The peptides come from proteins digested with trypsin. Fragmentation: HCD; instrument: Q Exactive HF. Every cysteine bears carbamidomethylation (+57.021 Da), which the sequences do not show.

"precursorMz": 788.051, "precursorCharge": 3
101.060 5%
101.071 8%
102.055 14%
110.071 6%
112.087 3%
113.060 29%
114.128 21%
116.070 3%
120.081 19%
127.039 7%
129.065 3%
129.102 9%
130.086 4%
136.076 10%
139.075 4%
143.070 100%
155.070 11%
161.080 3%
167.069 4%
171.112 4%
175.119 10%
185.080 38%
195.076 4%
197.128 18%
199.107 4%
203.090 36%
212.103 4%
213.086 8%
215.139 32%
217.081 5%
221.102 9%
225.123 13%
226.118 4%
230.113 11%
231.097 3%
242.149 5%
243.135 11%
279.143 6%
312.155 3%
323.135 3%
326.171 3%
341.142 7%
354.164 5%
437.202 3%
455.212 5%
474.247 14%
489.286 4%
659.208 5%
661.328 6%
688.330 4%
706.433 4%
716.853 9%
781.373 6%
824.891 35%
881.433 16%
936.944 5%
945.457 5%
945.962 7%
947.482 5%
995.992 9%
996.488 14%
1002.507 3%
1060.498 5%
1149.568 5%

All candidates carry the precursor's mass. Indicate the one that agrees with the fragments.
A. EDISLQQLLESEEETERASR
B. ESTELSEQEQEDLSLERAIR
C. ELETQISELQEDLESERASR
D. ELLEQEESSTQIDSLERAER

Answer: C
In terms of matched b and y ions, the counts are 2 for A, 2 for B, 12 for C and 3 for D.

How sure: 99%
Identified fragments:
y1	175.119
y4	489.286
y8	947.482
y8^2	474.247
y12^2	716.853
y13^2	781.373
y14^2	824.891
y15^2	881.433
y16^2	945.457
y17^2	995.992
y18^2	1060.498
b2	243.135
y6-NH3	688.330
y16-NH3^2	936.944
b2-H2O	225.123
b3-H2O	354.164
b4-H2O	455.212
a1	102.055
a2	215.139
Q immonium	101.071
R-NH3 immonium	112.087
y16^2 iso1	945.962
y17^2 iso1	996.488